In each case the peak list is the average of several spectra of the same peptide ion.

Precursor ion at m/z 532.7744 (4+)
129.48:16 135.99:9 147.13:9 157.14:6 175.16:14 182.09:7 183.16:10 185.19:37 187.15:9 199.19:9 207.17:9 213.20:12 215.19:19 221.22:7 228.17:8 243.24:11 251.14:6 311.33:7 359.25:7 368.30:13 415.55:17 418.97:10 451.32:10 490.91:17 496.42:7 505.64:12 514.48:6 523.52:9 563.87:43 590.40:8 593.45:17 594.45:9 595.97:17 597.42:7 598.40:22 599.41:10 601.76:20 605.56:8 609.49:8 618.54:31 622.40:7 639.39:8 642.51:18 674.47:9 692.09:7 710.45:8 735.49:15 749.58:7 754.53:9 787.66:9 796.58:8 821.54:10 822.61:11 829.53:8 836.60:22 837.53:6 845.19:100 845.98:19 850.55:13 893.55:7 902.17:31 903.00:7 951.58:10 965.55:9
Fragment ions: 175.16 y1 +R, 451.32 y3 +FE, 598.40 y4 +F, 735.49 y5 +H, 368.30 y5(2+), 418.97 y6(2+) +T, 965.55 y7 +E, 597.42 y9(2+) +PM, 796.58 y12(2+) +NRQ, 845.19 y13(2+) +P, 563.87 y13(3+), 902.17 y14(2+) +N, 639.39 y15(3+) +I, 213.20 b2 +VI, 157.14 y1-H2O, 185.19 a2, 836.60 y6 or y13-NH3(2+), 599.41 y4 iso1
Likeliest peptide: VIINPNRQPMETHFFER [99%]
Mods: none | Elemental formula: C95H146N28O26S | Bond coverage: 11 of 16 | Order not shown by the fragments: V1-I2, N6-Q8, P9-M10, F15-E16

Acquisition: Derived from Zea mays. The peptide ions were fragmented by HCD. Fragment tolerance: 0.5 m/z.